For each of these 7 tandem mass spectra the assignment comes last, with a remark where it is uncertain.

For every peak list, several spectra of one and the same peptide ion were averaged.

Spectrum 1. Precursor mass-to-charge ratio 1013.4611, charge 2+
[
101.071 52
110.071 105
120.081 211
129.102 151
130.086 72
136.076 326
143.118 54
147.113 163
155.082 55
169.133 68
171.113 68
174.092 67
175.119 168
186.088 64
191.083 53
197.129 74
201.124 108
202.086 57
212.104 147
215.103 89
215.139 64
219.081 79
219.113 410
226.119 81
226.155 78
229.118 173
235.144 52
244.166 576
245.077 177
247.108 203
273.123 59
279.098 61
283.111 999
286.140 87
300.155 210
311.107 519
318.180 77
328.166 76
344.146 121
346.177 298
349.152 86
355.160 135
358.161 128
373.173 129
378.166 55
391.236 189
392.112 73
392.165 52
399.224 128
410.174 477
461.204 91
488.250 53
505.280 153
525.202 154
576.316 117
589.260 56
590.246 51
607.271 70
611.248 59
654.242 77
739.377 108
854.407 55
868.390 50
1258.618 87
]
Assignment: M[+15.9949]YVDEIFSGLDYAN[+0.9840]FPK (probable)
Peak identities:
[
101.071 52 (unassigned)
110.071 105 (unassigned)
120.081 211 (Imm-F)
129.102 151 (y1-H2O)
130.086 72 (y1-NH3)
136.076 326 (Imm-Y)
143.118 54 (int(GL-CO))
147.113 163 (y1)
155.082 55 (unassigned)
169.133 68 (unassigned)
171.113 68 (int(GL))
174.092 67 (unassigned)
175.119 168 (unassigned)
186.088 64 (unassigned)
191.083 53 (unassigned)
197.129 74 (unassigned)
201.124 108 (int(LD-CO))
202.086 57 (unassigned)
212.104 147 (unassigned)
215.103 89 (int(VD))
215.139 64 (unassigned)
219.081 79 (unassigned)
219.113 410 (unassigned)
226.119 81 (unassigned)
226.155 78 (y2-H2O)
229.118 173 (int(LD))
235.144 52 (unassigned)
244.166 576 (y2)
245.077 177 (int(DE))
247.108 203 (b2-CH4SO)
273.123 59 (unassigned)
279.098 61 (int(DY))
283.111 999 (a2)
286.140 87 (int(GLD))
300.155 210 (unassigned)
311.107 519 (b2)
318.180 77 (unassigned)
328.166 76 (unassigned)
344.146 121 (int(VDE))
346.177 298 (b3-CH4SO)
349.152 86 (unassigned)
355.160 135 (unassigned)
358.161 128 (int(DEI))
373.173 129 (int(SGLD))
378.166 55 (int(YVD))
391.236 189 (y3)
392.112 73 (unassigned)
392.165 52 (b3-H2O)
399.224 128 (unassigned)
410.174 477 (b3)
461.204 91 (b4-CH4SO)
488.250 53 (y4-H2O)
505.280 153 (unassigned)
525.202 154 (b4)
576.316 117 (unassigned)
589.260 56 (unassigned)
590.246 51 (b5-CH4SO)
607.271 70 (unassigned)
611.248 59 (unassigned)
654.242 77 (b5)
739.377 108 (unassigned)
854.407 55 (unassigned)
868.390 50 (unassigned)
1258.618 87 (unassigned)
]

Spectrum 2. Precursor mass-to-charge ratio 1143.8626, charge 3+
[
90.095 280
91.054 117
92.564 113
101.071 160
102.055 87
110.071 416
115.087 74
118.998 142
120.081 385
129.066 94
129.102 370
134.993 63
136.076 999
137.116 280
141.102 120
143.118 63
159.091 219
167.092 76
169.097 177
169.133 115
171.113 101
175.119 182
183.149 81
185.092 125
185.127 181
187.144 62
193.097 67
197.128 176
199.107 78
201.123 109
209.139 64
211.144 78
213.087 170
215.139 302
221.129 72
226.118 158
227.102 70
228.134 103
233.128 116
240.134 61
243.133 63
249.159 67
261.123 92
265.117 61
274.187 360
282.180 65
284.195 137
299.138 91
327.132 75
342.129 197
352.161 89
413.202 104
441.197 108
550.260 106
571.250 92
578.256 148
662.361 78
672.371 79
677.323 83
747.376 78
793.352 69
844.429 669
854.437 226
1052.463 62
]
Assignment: PDEVHVDPYLCTYYYEINN[+0.9840]QKPPFNDVR (possible); else PDEVHVDPYLCTYYYEIN[+0.9840]NQKPPFNDVR (unlikely)
Too few site-determining ions to place the modification firmly.
Peak identities under the best match:
[
90.095 280 (unassigned)
91.054 117 (unassigned)
92.564 113 (unassigned)
101.071 160 (Imm-Q)
102.055 87 (Imm-E)
110.071 416 (Imm-H)
115.087 74 (unassigned)
118.998 142 (unassigned)
120.081 385 (Imm-F)
129.066 94 (unassigned)
129.102 370 (unassigned)
134.993 63 (unassigned)
136.076 999 (Imm-Y)
137.116 280 (unassigned)
141.102 120 (unassigned)
143.118 63 (unassigned)
159.091 219 (unassigned)
167.092 76 (unassigned)
169.097 177 (unassigned)
169.133 115 (unassigned)
171.113 101 (unassigned)
175.119 182 (y1)
183.149 81 (unassigned)
185.092 125 (a2)
185.127 181 (unassigned)
187.144 62 (unassigned)
193.097 67 (unassigned)
197.128 176 (unassigned)
199.107 78 (unassigned)
201.123 109 (unassigned)
209.139 64 (unassigned)
211.144 78 (unassigned)
213.087 170 (b2)
215.139 302 (int(EI-CO))
221.129 72 (unassigned)
226.118 158 (unassigned)
227.102 70 (unassigned)
228.134 103 (int(IN))
233.128 116 (int(PY-CO))
240.134 61 (unassigned)
243.133 63 (int(EI))
249.159 67 (unassigned)
261.123 92 (int(PY))
265.117 61 (int(TY))
274.187 360 (y2)
282.180 65 (unassigned)
284.195 137 (unassigned)
299.138 91 (int(YY-CO))
327.132 75 (int(YY))
342.129 197 (b3)
352.161 89 (int(HVD))
413.202 104 (a4)
441.197 108 (b4)
550.260 106 (a5)
571.250 92 (int(PPFND))
578.256 148 (b5)
662.361 78 (unassigned)
672.371 79 (unassigned)
677.323 83 (b6)
747.376 78 (y6)
793.352 69 (unassigned)
844.429 669 (y7)
854.437 226 (unassigned)
1052.463 62 (b9)
]

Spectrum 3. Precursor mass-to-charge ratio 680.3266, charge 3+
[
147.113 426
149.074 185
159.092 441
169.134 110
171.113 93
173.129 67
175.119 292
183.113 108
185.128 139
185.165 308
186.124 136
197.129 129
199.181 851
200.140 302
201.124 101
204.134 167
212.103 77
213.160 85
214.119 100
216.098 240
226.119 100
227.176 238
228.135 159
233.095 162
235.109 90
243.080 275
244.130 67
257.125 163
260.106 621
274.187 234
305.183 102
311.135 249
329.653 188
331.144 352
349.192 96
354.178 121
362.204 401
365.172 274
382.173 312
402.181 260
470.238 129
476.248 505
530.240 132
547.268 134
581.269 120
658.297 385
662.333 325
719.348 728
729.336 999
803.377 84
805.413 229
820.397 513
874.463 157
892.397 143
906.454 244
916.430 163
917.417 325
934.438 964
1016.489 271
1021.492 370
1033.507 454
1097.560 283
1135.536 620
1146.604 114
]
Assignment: MQAAGAQAYLVN[+0.9840]TGWNGTGK (confident)
Peak identities:
[
147.113 426 (y1)
149.074 185 (unassigned)
159.092 441 (Imm-W)
169.134 110 (unassigned)
171.113 93 (unassigned)
173.129 67 (unassigned)
175.119 292 (unassigned)
183.113 108 (unassigned)
185.128 139 (unassigned)
185.165 308 (int(LV-CO))
186.124 136 (y2-H2O)
197.129 129 (unassigned)
199.181 851 (unassigned)
200.140 302 (unassigned)
201.124 101 (unassigned)
204.134 167 (y2)
212.103 77 (unassigned)
213.160 85 (int(LV))
214.119 100 (unassigned)
216.098 240 (int(GTG))
226.119 100 (unassigned)
227.176 238 (unassigned)
228.135 159 (unassigned)
233.095 162 (unassigned)
235.109 90 (int(AY))
243.080 275 (b2-NH3)
244.130 67 (unassigned)
257.125 163 (int(GAQ))
260.106 621 (b2)
274.187 234 (unassigned)
305.183 102 (y3)
311.135 249 (unassigned)
329.653 188 (unassigned)
331.144 352 (b3)
349.192 96 (unassigned)
354.178 121 (unassigned)
362.204 401 (y4)
365.172 274 (unassigned)
382.173 312 (unassigned)
402.181 260 (b4)
470.238 129 (unassigned)
476.248 505 (y5)
530.240 132 (b6)
547.268 134 (unassigned)
581.269 120 (unassigned)
658.297 385 (b7)
662.333 325 (y6)
719.348 728 (y7)
729.336 999 (b8)
803.377 84 (y8-NH3)
805.413 229 (unassigned)
820.397 513 (y8)
874.463 157 (unassigned)
892.397 143 (b9)
906.454 244 (unassigned)
916.430 163 (unassigned)
917.417 325 (y9-H2O)
934.438 964 (unassigned)
1016.489 271 (y10-H2O)
1021.492 370 (unassigned)
1033.507 454 (unassigned)
1097.560 283 (unassigned)
1135.536 620 (unassigned)
1146.604 114 (unassigned)
]

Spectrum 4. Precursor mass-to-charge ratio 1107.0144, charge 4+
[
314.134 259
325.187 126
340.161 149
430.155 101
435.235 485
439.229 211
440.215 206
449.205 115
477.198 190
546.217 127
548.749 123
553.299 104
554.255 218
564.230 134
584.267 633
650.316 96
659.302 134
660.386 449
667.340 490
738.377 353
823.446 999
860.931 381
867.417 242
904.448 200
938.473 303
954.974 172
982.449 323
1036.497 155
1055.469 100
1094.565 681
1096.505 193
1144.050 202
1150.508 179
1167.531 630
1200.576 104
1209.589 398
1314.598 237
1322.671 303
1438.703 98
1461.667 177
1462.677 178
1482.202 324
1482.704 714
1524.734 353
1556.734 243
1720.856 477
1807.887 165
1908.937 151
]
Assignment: NPQVDIAEDNAFFPSEYSLSQ[+0.9840]YTSPVSDLDGVDYPKPYR (likely); else NPQVDIAEDN[+0.9840]AFFPSEYSLSQYTSPVSDLDGVDYPKPYR (unlikely)
Too few site-determining ions to place the modification firmly.
Peak identities under the best match:
[
314.134 259 (int(PSE))
325.187 126 (int(PQV))
340.161 149 (b3)
430.155 101 (int(AEDN))
435.235 485 (y3)
439.229 211 (b4)
440.215 206 (int(PQVD))
449.205 115 (int(YTSP))
477.198 190 (int(PSEY))
546.217 127 (unassigned)
548.749 123 (unassigned)
553.299 104 (int(PQVDI))
554.255 218 (b5)
564.230 134 (int(PSEYS))
584.267 633 (unassigned)
650.316 96 (b6-NH3)
659.302 134 (unassigned)
660.386 449 (y5)
667.340 490 (b6)
738.377 353 (b7)
823.446 999 (y6)
860.931 381 (y15(2+))
867.417 242 (b8)
904.448 200 (y16(2+))
938.473 303 (y7)
954.974 172 (y17(2+))
982.449 323 (b9)
1036.497 155 (y18(2+))
1055.469 100 (unassigned)
1094.565 681 (y9)
1096.505 193 (unassigned)
1144.050 202 (unassigned)
1150.508 179 (b11-NH3)
1167.531 630 (b11)
1200.576 104 (unassigned)
1209.589 398 (y10)
1314.598 237 (b12)
1322.671 303 (y11)
1438.703 98 (unassigned)
1461.667 177 (b13)
1462.677 178 (b13+i)
1482.202 324 (unassigned)
1482.704 714 (y26(2+))
1524.734 353 (y13)
1556.734 243 (unassigned)
1720.856 477 (y15)
1807.887 165 (y16)
1908.937 151 (y17)
]

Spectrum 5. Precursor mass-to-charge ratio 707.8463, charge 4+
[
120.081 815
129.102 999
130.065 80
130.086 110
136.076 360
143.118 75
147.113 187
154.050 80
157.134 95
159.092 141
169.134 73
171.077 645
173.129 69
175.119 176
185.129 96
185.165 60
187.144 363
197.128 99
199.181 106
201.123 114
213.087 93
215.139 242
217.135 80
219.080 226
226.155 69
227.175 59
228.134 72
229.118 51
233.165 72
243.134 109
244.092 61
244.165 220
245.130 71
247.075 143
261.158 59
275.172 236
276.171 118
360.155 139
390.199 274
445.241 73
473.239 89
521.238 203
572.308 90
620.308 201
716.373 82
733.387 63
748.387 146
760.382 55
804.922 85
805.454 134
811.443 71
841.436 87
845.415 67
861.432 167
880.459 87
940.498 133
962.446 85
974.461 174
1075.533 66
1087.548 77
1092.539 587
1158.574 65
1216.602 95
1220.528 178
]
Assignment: N[+0.9840]MFIRPSDEELAGFKPDFIVMN[+0.9840]GAK (confident)
Peak identities:
[
120.081 815 (Imm-F)
129.102 999 (y1-H2O)
130.065 80 (unassigned)
130.086 110 (y1-NH3)
136.076 360 (unassigned)
143.118 75 (unassigned)
147.113 187 (y1)
154.050 80 (unassigned)
157.134 95 (unassigned)
159.092 141 (unassigned)
169.134 73 (unassigned)
171.077 645 (unassigned)
173.129 69 (unassigned)
175.119 176 (unassigned)
185.129 96 (unassigned)
185.165 60 (unassigned)
187.144 363 (unassigned)
197.128 99 (unassigned)
199.181 106 (unassigned)
201.123 114 (y2-NH3)
213.087 93 (unassigned)
215.139 242 (unassigned)
217.135 80 (unassigned)
219.080 226 (a2)
226.155 69 (unassigned)
227.175 59 (unassigned)
228.134 72 (unassigned)
229.118 51 (unassigned)
233.165 72 (unassigned)
243.134 109 (unassigned)
244.092 61 (int(N[+0.9840]GA))
244.165 220 (unassigned)
245.130 71 (unassigned)
247.075 143 (b2)
261.158 59 (unassigned)
275.172 236 (y3)
276.171 118 (unassigned)
360.155 139 (int(PDF))
390.199 274 (y4)
445.241 73 (unassigned)
473.239 89 (int(PDFI))
521.238 203 (y5)
572.308 90 (int(PDFIV))
620.308 201 (y6)
716.373 82 (unassigned)
733.387 63 (y7)
748.387 146 (y14(2+))
760.382 55 (b6)
804.922 85 (y15(2+))
805.454 134 (unassigned)
811.443 71 (unassigned)
841.436 87 (unassigned)
845.415 67 (unassigned)
861.432 167 (y23(3+))
880.459 87 (y8)
940.498 133 (unassigned)
962.446 85 (b8)
974.461 174 (unassigned)
1075.533 66 (unassigned)
1087.548 77 (unassigned)
1092.539 587 (y10)
1158.574 65 (unassigned)
1216.602 95 (unassigned)
1220.528 178 (b10)
]

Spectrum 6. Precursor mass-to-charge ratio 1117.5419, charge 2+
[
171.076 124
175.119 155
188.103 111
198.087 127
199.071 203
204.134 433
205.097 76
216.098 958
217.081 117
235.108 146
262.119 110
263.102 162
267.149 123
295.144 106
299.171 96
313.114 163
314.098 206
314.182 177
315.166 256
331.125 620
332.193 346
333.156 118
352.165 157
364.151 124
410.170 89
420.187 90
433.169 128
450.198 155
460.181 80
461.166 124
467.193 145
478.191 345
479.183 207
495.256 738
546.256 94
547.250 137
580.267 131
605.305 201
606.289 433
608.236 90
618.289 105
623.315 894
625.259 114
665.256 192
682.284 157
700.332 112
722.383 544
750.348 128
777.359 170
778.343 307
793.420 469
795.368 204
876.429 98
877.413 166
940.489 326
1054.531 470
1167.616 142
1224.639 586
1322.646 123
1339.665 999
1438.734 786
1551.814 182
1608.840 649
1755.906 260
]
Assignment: N[+0.9840]TDFFGLVDGLNFAVQYQGK (confident)
Peak identities:
[
171.076 124 (unassigned)
175.119 155 (unassigned)
188.103 111 (unassigned)
198.087 127 (unassigned)
199.071 203 (b2-H2O)
204.134 433 (y2)
205.097 76 (int(FG))
216.098 958 (unassigned)
217.081 117 (b2)
235.108 146 (int(DF-CO))
262.119 110 (int(NF))
263.102 162 (int(DF))
267.149 123 (int(FF-CO))
295.144 106 (int(FF))
299.171 96 (int(AVQ))
313.114 163 (unassigned)
314.098 206 (b3-H2O)
314.182 177 (y3-H2O)
315.166 256 (y3-NH3)
331.125 620 (unassigned)
332.193 346 (y3)
333.156 118 (int(NFA))
352.165 157 (int(FFG))
364.151 124 (int(TDF))
410.170 89 (int(DFF))
420.187 90 (int(QYQ))
433.169 128 (unassigned)
450.198 155 (unassigned)
460.181 80 (unassigned)
461.166 124 (b4-H2O)
467.193 145 (int(DFFG))
478.191 345 (unassigned)
479.183 207 (unassigned)
495.256 738 (y4)
546.256 94 (unassigned)
547.250 137 (unassigned)
580.267 131 (unassigned)
605.305 201 (unassigned)
606.289 433 (y5-NH3)
608.236 90 (b5-H2O)
618.289 105 (unassigned)
623.315 894 (y5)
625.259 114 (unassigned)
665.256 192 (b6-H2O)
682.284 157 (unassigned)
700.332 112 (unassigned)
722.383 544 (y6)
750.348 128 (unassigned)
777.359 170 (unassigned)
778.343 307 (b7-H2O)
793.420 469 (y7)
795.368 204 (unassigned)
876.429 98 (unassigned)
877.413 166 (b8-H2O)
940.489 326 (y8)
1054.531 470 (y9)
1167.616 142 (y10)
1224.639 586 (y11)
1322.646 123 (y12-NH3)
1339.665 999 (y12)
1438.734 786 (y13)
1551.814 182 (y14)
1608.840 649 (y15)
1755.906 260 (y16)
]

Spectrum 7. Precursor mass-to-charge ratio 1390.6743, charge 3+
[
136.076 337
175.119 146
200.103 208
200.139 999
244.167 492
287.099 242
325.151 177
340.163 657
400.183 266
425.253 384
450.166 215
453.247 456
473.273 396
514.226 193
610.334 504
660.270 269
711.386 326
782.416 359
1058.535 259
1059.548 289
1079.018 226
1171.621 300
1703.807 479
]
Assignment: NLNGDYISDALAAQVGGIGIAPGAN[+0.9840]IGDEC[+57.0215]ALFEATHGTAPK (possible); else NLN[+0.9840]GDYISDALAAQVGGIGIAPGANIGDEC[+57.0215]ALFEATHGTAPK (unlikely)
Too few site-determining ions to place the modification firmly.
Peak identities under the best match:
[
136.076 337 (Imm-Y)
175.119 146 (unassigned)
200.103 208 (int(AQ))
200.139 999 (a2)
244.167 492 (y2)
287.099 242 (int(NGD))
325.151 177 (b3-NH3)
340.163 657 (unassigned)
400.183 266 (int(LNGD))
425.253 384 (unassigned)
450.166 215 (int(NGDY))
453.247 456 (unassigned)
473.273 396 (y5)
514.226 193 (b5)
610.334 504 (y6)
660.270 269 (b6-NH3)
711.386 326 (y7)
782.416 359 (y8)
1058.535 259 (y10)
1059.548 289 (y10+i)
1079.018 226 (y21(2+))
1171.621 300 (y11)
1703.807 479 (y16)
]

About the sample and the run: Source species: Escherichia coli. Peptide fragmentation: HCD.